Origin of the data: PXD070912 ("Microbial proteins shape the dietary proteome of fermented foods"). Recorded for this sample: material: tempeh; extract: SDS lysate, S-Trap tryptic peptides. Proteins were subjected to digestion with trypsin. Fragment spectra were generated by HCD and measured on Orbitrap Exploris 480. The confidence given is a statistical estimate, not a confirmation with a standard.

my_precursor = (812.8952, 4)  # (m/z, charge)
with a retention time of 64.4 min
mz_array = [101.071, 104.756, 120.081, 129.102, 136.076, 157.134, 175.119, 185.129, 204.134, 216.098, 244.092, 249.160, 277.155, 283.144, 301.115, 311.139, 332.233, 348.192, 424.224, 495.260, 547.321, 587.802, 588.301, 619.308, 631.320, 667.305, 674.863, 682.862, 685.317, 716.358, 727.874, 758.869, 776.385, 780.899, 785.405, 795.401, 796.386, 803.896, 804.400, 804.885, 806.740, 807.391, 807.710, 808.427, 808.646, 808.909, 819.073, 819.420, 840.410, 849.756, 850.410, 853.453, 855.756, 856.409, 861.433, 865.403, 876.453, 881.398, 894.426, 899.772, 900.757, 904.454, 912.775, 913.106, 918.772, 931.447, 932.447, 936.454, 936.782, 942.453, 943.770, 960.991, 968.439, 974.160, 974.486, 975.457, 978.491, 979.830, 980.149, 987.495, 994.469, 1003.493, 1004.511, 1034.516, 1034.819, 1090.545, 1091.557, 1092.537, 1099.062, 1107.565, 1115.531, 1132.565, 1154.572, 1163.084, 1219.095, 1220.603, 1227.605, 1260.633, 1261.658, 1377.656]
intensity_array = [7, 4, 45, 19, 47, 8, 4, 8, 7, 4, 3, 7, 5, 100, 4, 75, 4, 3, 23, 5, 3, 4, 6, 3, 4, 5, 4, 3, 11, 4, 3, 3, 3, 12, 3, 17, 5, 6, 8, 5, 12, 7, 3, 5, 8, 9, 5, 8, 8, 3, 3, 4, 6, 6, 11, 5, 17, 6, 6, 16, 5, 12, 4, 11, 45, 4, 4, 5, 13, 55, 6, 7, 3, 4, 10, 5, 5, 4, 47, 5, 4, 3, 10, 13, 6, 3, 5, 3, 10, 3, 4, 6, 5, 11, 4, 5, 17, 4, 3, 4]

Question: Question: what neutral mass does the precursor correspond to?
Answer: 3247.552 Da [(m/z − 1.00728) × 4].

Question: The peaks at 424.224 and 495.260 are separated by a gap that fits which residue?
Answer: Delta = 71.036; match: alanine (A) (residue mass 71.037).

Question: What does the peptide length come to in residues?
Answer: Number of residues: 28.

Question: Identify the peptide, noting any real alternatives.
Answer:
  FYLAGN[Deamidated]QEQEFLKYQQQQQGGSQSQKGK - 90%

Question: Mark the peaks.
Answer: a(2) 283.144 | b(2) 311.139 | y(25)+++ 942.453 | y(26)+++ 980.149 | Imm-Y 136.076 | y(24)+++ 918.772 | Imm-F 120.081 | b(3) 424.224 | y(1)-H2O 129.102 | y(9) 876.453 | y(21)++ 1227.605 | y(23)+++ 899.772 | y(16)++ 904.454 | y(20)++ 1163.084 | y(22)+++ 861.433 | y(10) 1004.511 | y(19)++ 1099.062 | y(15)++ 840.410 | internal LA 185.129 | p-NH3++++ 808.646 | internal LA-CO 157.134 | y(8) 819.420 | y(17)++ 960.991 | y(2) 204.134 | Imm-Q 101.071 | internal YL-CO 249.160 | y(11) 1132.565 | b(27)+++ 1034.819 | internal YL 277.155 | y(20)-NH3++ 1154.572 | y(10)-NH3 987.495 | b(4) 495.260 | b(6) 667.305 | internal SQ 216.098 | y(21)-NH3++ 1219.095 | y(24)++ 1377.656 | y(12) 1260.633 | y(3) 332.233 | internal GN[Deamidated]Q 301.115 | y(11)-NH3 1115.531 | internal N[Deamidated]Q 244.092 | y(19)-NH3++ 1090.545 | internal YLA 348.192 | b(13)-H2O++ 776.385 | y(5) 547.321 | y(14)++ 758.869

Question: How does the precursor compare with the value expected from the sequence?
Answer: That is an error of -0.5 ppm, since the calculated m/z is 812.8956.

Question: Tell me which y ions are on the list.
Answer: y2, y3, y5, y8, y9, y10, y11, y12, y14, y15, y16, y17, y19, y20, y21, y22, y23, y24, y25 and y26.